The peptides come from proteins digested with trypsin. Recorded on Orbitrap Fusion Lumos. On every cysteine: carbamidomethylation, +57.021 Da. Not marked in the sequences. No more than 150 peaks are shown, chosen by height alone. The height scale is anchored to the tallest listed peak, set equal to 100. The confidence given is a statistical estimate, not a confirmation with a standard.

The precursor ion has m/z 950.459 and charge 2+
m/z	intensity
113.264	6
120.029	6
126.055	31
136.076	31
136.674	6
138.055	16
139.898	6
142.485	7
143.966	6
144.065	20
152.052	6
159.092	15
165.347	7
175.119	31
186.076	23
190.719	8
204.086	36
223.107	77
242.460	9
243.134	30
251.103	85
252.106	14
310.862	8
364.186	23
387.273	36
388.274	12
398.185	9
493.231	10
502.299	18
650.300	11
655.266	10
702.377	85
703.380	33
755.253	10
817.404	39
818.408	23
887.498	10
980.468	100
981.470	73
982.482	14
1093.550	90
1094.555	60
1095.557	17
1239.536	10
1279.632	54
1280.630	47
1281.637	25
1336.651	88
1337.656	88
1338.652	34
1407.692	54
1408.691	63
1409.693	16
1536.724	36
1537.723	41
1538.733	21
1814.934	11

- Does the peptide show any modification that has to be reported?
  Negative.

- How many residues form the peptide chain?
  It contains 16 residues.

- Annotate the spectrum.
  y1	175.119
y3	387.273
y4	502.299
y6	702.377
y7	817.404
y8	980.468
y9	1093.550
y10	1279.632
y11	1336.651
y12	1407.692
y13	1536.724
b2	251.103
b3	364.186
b4	493.231
a2	223.107
IE internal	243.134
Y immonium	136.076
W immonium	159.092
b2 M+1	252.106
y3 M+1	388.274
y6 M+1	703.380
y7 M+1	818.408
y8 M+1	981.470
y9 M+1	1094.555
y9 M+2	1095.557
y10 M+1	1280.630
y10 M+2	1281.637
y11 M+1	1337.656
y11 M+2	1338.652
y12 M+1	1408.691
y12 M+2	1409.693
y13 M+1	1537.723
y13 M+2	1538.733

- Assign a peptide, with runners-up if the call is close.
  SYIEAGWLYDAEDVIR
Reliability: 99%
Alternative assignments: none close

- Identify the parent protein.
  Uncharacterized protein (CTI18_05455, A0A2G8IBA3), residues 183 to 198; it is shared, with other genes numbering 13.

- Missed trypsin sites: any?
  No missed cleavages.

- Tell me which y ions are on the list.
  y1, y3, y4, y6, y7, y8, y9, y10, y11, y12 and y13.